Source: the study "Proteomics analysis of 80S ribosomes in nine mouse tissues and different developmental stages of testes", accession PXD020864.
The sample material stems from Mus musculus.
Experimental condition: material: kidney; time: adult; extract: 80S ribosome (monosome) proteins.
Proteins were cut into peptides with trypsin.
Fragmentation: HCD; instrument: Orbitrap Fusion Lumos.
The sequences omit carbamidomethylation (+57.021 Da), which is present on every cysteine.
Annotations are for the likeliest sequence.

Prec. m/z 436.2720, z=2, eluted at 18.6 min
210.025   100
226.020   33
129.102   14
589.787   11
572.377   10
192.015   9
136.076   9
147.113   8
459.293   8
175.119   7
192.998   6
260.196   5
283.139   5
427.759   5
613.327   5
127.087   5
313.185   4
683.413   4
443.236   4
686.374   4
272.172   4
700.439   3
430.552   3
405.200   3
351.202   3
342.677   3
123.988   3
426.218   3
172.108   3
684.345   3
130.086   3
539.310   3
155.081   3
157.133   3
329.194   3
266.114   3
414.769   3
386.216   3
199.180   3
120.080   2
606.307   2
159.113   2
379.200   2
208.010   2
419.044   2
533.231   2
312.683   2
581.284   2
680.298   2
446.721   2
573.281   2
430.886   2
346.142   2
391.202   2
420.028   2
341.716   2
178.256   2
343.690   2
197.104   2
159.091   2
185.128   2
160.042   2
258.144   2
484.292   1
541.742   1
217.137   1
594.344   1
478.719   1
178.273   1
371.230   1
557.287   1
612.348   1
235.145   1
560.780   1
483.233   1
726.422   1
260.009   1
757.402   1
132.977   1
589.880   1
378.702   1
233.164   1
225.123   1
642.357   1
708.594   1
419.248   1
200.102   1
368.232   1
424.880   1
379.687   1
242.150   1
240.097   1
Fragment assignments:
- 147.113: y(1) +K
- 260.196: y(2) +I
- 459.293: y(4) +AQ
- 572.377: y(5) +L
- 700.439: y(6) +Q
- 484.292: b(4)
- 612.348: b(5) +Q
- 129.102: y(1)-18
- 130.086: y(1)-17
- 371.230: y(3)-17
- 683.413: y(6)-17
- 283.139: b(2)-17
- 594.344: b(5)-18
- 272.172: a(2)
- 427.759: prec-17^2
Top hit: K[Carbamyl]QLAQIK
P(correct): 0.60
Not ruled out: [Carbamyl]-KQLAQIK (prob. 0.30)
Same sequence; the site is what is uncertain.
Protein: Transitional endoplasmic reticulum ATPase (Vcp, Q01853) | Protein positions: 211-217 | Organism: Mus musculus | Precursor neutral mass: 870.529 Da